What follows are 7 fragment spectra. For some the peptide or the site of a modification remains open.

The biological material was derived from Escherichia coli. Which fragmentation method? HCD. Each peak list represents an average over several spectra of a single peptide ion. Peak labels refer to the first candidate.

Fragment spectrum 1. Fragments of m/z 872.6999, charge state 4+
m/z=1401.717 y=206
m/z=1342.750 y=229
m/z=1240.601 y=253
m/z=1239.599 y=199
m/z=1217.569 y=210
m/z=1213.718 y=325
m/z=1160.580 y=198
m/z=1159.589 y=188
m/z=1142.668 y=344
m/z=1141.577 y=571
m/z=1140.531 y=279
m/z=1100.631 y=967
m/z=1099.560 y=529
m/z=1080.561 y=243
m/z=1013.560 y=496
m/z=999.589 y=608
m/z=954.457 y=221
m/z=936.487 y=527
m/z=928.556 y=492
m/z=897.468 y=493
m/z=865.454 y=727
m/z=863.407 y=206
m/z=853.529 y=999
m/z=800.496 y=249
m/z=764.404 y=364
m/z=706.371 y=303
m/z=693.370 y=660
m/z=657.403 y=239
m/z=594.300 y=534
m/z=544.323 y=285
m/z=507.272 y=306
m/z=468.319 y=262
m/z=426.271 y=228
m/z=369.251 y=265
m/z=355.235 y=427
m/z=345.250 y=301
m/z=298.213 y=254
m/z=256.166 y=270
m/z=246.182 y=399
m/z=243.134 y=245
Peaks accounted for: y8 at 853.53; y10 at 1141.58; y16^2 at 936.49; y9 at 1013.56; b9 at 897.47; internal LAVA at 355.24; y9^2 at 507.27; y5 at 544.32; internal AIA at 256.17; internal LAIA at 369.25; internal LAI at 298.21; y6 at 657.40; internal KLPS at 426.27; y12 at 1401.72; y22^2 at 1239.60
First choice: DGKLPSDLAIATFGDN(+0.98)ELLDFLQC(+57.02)PVLAVAQR, 90%

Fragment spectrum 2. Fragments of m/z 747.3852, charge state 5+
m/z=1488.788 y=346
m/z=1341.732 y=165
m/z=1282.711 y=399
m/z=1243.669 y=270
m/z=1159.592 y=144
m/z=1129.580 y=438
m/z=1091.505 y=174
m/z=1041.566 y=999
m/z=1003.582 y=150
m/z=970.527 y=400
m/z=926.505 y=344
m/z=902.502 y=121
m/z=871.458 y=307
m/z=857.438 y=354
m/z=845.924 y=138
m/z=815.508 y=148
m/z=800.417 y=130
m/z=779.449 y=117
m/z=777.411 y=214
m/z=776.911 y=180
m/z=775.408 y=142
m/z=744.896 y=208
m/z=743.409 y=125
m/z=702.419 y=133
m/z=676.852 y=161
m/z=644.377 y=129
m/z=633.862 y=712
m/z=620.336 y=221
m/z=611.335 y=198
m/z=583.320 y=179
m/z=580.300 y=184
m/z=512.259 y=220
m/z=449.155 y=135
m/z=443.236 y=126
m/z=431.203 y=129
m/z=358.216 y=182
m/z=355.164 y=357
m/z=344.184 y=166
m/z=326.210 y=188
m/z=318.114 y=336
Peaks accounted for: b11 at 1041.57; b10 at 970.53; internal PQE at 355.16; b9 at 857.44; y13 at 1488.79; internal GME at 318.11; b13^2 at 620.34; b16-NH3^2 at 777.41; y13^2 at 744.90; b13-H2O^2 at 611.34; internal PLF at 358.22; b16-H2O^2 at 776.91; b14-H2O^2 at 676.85; y9 at 1003.58; internal MGME at 449.16; internal GMEI at 431.20; internal PTML at 443.24
First choice: AVEGGKLSDIAPTMLSLMGMEIPQEMTGKPLFIVE, 60%

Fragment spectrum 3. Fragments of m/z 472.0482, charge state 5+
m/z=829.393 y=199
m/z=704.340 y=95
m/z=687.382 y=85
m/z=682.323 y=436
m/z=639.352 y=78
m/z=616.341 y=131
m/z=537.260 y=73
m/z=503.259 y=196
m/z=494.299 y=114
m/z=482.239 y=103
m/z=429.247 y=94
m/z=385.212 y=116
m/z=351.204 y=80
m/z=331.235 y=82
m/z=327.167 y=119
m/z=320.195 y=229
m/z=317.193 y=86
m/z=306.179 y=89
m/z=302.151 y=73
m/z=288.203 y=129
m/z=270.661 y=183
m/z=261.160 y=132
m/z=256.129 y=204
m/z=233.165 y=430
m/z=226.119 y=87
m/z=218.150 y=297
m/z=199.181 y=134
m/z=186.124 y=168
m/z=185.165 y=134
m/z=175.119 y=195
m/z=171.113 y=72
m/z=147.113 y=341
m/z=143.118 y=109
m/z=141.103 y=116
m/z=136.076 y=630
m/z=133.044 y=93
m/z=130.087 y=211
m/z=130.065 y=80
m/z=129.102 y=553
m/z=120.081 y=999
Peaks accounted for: F immonium at 120.08; Y immonium at 136.08; y1-H2O at 129.10; internal IF-CO at 233.17; y1 at 147.11; y2 at 218.15; y1-NH3 at 130.09; a3 at 256.13; y8^2 at 503.26; internal IF at 261.16; a2 at 141.10; y4 at 494.30; C(cam) immonium at 133.04; y3 at 331.24; b6 at 639.35
First choice: APDKNIVIFTHN(+0.98)HC(+57.02)LTYIAK, 80% or APDKN(+0.98)IVIFTHNHC(+57.02)LTYIAK, 10%
The peaks do not settle the modification site.

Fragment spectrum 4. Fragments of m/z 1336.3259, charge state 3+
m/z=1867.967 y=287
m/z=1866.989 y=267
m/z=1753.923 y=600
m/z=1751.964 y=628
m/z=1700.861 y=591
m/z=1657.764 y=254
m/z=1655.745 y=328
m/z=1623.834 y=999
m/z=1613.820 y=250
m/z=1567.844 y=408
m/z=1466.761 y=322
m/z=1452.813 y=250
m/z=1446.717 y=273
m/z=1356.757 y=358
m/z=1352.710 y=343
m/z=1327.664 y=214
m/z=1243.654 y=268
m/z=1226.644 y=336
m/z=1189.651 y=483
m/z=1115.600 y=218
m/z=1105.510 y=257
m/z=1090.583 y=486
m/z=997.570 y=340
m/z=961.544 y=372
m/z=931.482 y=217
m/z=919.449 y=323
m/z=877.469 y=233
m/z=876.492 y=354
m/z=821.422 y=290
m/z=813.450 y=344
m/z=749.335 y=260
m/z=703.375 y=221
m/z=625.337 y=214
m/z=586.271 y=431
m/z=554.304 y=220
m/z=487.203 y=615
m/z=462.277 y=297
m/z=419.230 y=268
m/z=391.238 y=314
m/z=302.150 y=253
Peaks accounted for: b4 at 487.20; y15 at 1700.86; y10 at 1090.58; y11 at 1189.65; b5 at 586.27; y9 at 961.54; y12 at 1352.71; b15 at 1655.75; y13 at 1466.76; y4 at 462.28; b6 at 749.34; y14 at 1613.82
First choice: DIEEVYLNGDLEHGAPN(+0.98)ILNVSFNYVEGESLIMALK, 40% or DIEEVYLNGDLEHGAPNILN(+0.98)VSFNYVEGESLIMALK, 25% or DIEEVYLN(+0.98)GDLEHGAPNILNVSFNYVEGESLIMALK, 25%
The peaks do not settle the modification site.

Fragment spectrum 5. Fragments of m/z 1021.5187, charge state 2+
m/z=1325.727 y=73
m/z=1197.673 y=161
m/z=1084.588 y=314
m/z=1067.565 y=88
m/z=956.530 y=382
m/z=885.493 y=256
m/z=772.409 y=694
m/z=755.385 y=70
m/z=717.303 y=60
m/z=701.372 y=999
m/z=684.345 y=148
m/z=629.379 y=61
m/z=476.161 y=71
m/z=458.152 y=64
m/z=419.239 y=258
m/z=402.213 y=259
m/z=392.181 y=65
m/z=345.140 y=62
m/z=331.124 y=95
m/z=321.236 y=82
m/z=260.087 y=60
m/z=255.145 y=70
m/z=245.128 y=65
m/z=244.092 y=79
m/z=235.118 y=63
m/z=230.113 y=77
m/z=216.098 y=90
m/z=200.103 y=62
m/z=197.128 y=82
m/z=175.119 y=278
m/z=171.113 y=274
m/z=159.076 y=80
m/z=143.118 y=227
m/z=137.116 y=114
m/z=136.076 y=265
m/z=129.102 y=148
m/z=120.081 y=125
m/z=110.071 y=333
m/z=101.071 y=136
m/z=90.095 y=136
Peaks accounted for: y6 at 701.37; y7 at 772.41; y9 at 956.53; y10 at 1084.59; y1 at 175.12; b2 at 171.11; y3-NH3 at 402.21; y3 at 419.24; y8 at 885.49; a2 at 143.12; y11 at 1197.67; y6-NH3 at 684.35; Q immonium at 101.07; F immonium at 120.08; internal ASGD at 331.12; internal ASG at 216.10; y10-NH3 at 1067.57; internal AS at 159.08; internal DQ at 244.09; y12 at 1325.73; y7-NH3 at 755.39; internal PF at 245.13; internal TDQ at 345.14; internal QA at 200.10; internal SGD at 260.09; b8 at 717.30
First choice: AVASGDTDQLQAIAPGQPFR, 99%

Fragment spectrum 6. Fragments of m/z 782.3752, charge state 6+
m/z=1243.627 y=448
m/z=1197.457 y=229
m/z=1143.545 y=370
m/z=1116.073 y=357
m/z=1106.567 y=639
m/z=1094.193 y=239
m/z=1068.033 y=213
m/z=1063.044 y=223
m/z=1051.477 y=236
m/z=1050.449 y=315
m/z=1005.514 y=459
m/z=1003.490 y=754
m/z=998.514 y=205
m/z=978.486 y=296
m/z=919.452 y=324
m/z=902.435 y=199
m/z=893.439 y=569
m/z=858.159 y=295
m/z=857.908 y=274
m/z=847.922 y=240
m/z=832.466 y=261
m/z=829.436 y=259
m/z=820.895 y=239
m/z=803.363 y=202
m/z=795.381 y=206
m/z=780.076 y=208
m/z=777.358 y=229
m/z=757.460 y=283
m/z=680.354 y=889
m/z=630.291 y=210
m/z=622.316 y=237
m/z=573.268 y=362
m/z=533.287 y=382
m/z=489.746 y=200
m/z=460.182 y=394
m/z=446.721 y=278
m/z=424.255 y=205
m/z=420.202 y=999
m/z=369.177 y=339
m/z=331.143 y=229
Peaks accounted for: y3 at 420.20; y5 at 680.35; y17^2 at 1003.49; y9 at 1106.57; y8 at 1005.51; y10 at 1243.63; b4 at 460.18; y4 at 533.29; b5 at 573.27; y19^2 at 1116.07; b10 at 1050.45; y7^2 at 446.72; y14^2 at 847.92; y10^2 at 622.32; internal C(+57.02)LG at 331.14; b7 at 777.36; b6 at 630.29; y6 at 795.38
First choice: DLAC(+57.02)LGFSADLVMQSFC(+57.02)HTAAYPKPVDVNTHHTLPDFIMNR, 90%

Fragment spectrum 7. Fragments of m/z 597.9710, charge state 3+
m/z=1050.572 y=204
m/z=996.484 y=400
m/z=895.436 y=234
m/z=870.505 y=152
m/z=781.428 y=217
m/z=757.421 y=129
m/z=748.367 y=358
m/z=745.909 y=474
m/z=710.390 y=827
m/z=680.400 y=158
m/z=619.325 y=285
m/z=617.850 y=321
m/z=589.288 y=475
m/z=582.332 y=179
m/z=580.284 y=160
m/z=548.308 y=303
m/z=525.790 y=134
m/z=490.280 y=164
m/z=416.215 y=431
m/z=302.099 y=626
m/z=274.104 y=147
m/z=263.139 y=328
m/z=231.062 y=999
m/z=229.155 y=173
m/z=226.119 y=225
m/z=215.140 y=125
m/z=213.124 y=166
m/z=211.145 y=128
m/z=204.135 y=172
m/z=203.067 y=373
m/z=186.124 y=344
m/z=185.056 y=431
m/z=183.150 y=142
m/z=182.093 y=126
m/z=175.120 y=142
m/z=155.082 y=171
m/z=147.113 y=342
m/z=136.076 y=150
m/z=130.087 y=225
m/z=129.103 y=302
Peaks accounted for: b2 at 231.06; y13^2 at 710.39; b3 at 302.10; y14^2 at 745.91; internal TSNI at 416.22; a2 at 203.07; y1 at 147.11; y11^2 at 617.85; y1-H2O at 129.10; y1-NH3 at 130.09; y15^2 at 781.43; y9 at 1050.57; y10^2 at 582.33; a3 at 274.10; y9^2 at 525.79
First choice: DDAAGQAIANRFTSNIK, 99%